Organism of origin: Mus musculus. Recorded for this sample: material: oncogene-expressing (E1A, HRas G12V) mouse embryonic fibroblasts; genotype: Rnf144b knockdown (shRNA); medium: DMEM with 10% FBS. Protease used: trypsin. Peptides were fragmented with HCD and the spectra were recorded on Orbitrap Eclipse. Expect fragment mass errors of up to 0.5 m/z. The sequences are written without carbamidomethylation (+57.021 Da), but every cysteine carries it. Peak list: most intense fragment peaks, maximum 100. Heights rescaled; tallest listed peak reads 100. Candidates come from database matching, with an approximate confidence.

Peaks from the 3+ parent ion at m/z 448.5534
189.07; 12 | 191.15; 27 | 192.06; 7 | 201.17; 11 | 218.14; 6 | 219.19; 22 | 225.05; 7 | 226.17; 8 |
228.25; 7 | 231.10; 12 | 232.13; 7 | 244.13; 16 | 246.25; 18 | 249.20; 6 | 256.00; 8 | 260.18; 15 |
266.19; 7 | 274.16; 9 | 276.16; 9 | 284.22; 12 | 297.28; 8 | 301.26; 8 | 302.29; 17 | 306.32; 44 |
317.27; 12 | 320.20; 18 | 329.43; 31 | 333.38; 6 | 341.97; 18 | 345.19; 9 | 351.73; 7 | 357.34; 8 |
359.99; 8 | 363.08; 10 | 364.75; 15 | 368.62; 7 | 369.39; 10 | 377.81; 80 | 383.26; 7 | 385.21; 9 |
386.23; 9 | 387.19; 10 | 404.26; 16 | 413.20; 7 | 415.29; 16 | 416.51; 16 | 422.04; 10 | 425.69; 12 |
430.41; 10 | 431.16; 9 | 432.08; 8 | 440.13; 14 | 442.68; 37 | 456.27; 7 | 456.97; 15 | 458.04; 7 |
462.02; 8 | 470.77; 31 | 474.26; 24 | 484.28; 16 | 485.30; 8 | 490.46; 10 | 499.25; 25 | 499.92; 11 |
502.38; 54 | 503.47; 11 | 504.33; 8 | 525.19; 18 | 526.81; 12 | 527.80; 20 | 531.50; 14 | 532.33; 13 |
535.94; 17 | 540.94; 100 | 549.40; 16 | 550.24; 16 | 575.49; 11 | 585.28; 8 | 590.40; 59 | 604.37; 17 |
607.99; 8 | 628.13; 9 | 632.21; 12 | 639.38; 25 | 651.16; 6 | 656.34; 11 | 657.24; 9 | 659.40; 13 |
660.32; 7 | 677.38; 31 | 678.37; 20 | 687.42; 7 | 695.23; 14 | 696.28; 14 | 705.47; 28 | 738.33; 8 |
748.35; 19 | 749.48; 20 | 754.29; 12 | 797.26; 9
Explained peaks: 228.25 is y2-H2O | 246.25 is y2 | 320.20 is b7^2+ | 377.81 is b8^2+ or y11^3+ | 404.26 is y4 | 415.29 is b5 | 422.04 is y7^2+ | 442.68 is precursor-H2O^3+ | 470.77 is b9^2+ | 499.25 is b10^2+ | 502.38 is b6 | 503.47 is b6 isotope | 540.94 is b11-H2O^2+ | 590.40 is y5 | 639.38 is b7 | 687.42 is y6-H2O | 705.47 is y6
Top hit: RGGSGSHN[Deamidated]WGTVK
Probability correct: 0.99
Other contenders: none in contention
Elemental formula: C56H86N20O19 | Calculated monoisotopic mass: 1342.6378 Da | Error: +0.4 ppm | Cleavages seen: 7 of 12 | Source protein: SERPINE1 mRNA-binding protein 1 (Serbp1, Q9CY58) | Taxon: Mus musculus | Precursor neutral mass: 1342.638 Da | Order not shown by the fragments: R1-G5, V12-K13